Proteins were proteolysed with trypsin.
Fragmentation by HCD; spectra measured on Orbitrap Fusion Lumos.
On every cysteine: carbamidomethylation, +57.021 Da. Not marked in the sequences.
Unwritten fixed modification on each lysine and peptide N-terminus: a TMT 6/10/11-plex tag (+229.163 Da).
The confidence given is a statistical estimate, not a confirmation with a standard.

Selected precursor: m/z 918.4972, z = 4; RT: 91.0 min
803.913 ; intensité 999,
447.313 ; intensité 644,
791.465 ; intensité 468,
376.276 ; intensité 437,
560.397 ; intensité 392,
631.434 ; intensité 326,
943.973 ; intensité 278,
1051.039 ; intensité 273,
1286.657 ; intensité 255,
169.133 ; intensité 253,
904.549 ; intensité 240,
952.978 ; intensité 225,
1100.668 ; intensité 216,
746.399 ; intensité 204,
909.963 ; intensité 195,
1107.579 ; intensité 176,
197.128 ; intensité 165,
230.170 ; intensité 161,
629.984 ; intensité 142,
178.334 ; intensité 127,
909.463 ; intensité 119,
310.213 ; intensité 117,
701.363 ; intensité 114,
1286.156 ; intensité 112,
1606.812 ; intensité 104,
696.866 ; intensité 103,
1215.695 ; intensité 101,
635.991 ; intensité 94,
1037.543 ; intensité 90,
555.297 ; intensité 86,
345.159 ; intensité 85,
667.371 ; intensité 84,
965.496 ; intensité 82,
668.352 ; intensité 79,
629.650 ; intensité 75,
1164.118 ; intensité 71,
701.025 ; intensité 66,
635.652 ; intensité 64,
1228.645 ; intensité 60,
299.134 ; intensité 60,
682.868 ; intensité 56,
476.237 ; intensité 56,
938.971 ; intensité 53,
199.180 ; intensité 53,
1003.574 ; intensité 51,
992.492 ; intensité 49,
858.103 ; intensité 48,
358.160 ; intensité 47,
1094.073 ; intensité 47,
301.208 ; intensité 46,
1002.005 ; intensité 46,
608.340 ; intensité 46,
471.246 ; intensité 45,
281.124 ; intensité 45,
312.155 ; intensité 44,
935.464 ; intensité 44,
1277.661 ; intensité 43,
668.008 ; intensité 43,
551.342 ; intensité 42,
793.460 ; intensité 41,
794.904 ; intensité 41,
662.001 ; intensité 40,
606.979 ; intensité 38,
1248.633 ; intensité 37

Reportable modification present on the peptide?
The answer is no.

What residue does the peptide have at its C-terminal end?
The residue is lysine (K).

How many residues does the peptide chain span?
It has 29 residues.

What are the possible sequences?
#1 ALGSHREEPWVDPNSPVLLEDPVLCALAK - 99%

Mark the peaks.
376.276 → y1 +K
447.313 → y2 +A
560.397 → y3 +L
631.434 → y4 +A
791.465 → y5 +C
904.549 → y6 +L
1100.668 → y8 +PV
1215.695 → y9 +D
301.208 → b1 +A
555.297 → b8²⁺
696.866 → b10²⁺ +PW
746.399 → b11²⁺ +V
1606.812 → b12 +D
803.913 → b12²⁺
909.463 → b14²⁺ +PN
952.978 → b15²⁺ +S
635.652 → b15³⁺
668.008 → b16³⁺ +P
1051.039 → b17²⁺ +V
701.025 → b17³⁺
1107.579 → b18²⁺ +L
1164.118 → b19²⁺ +L
1228.645 → b20²⁺ +E
1286.156 → b21²⁺ +D
794.904 → b12-H2O²⁺
943.973 → b15-H2O²⁺
992.492 → b16-H2O²⁺
169.133 → internal-PV-CO
197.128 → internal-PV
281.124 → internal-PNS-H2O
299.134 → internal-PNS
310.213 → internal-PVL
312.155 → internal-VDP
345.159 → internal-LCA
358.160 → internal-LED
471.246 → internal-LLED
608.340 → internal-PNSPVL
667.371 → internal-PVLLED
230.170 → tag ion
635.991 → b15³⁺ M+1
701.363 → b17³⁺ M+1
909.963 → b14²⁺ M+1
1286.657 → b21²⁺ M+1

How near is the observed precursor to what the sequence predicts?
Expected m/z 918.4971; deviation +0.1 ppm.

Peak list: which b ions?
b1, b8, b10, b11, b12, b14, b15, b16, b17, b18, b19, b20 and b21.

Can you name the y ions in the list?
y1, y2, y3, y4, y5, y6, y8 and y9.